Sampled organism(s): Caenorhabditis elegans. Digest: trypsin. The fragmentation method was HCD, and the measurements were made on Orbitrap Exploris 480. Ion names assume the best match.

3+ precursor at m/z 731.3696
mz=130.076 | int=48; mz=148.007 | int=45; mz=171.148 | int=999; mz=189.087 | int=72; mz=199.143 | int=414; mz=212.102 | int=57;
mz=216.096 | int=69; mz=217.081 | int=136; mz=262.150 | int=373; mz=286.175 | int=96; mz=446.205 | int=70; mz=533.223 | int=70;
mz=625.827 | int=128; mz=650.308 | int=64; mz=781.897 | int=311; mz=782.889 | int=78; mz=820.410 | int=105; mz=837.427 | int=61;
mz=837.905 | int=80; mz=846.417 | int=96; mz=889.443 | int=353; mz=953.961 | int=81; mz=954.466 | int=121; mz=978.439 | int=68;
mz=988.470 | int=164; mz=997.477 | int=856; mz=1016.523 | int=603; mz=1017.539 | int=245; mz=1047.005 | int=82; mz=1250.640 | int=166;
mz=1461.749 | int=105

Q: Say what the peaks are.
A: 262.150 y2 +SR | 650.308 y6 | 820.410 y8 +GI | 1016.523 y10 +PV | 1250.640 y12 +PH | 625.827 y12^2 | 1461.749 y14 +PN | 781.897 y15^2 +T | 889.443 y17^2 +SQ | 953.961 y18^2 +E | 997.477 y19^2 +S | 1047.005 y20^2 +V | 199.143 b2 +VV | 286.175 b3 +S | 533.223 y5-H2O | 988.470 y19-H2O^2 | 171.148 a2 | 189.087 internal-SE-CO | 212.102 internal-PN | 216.096 internal-SQ | 217.081 internal-SE | 954.466 y18^2 iso1

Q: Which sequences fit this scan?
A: VVSESQTPNPHPVGIVSSDSR [0.99]

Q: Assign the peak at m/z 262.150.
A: The identity of the m/z 262.150 peak is y2: the last 2 residues (SR), charge 1+.

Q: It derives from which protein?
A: Choline/carnitine acyltransferase domain-containing protein (B0395.3, Q17499), residues 221 to 241.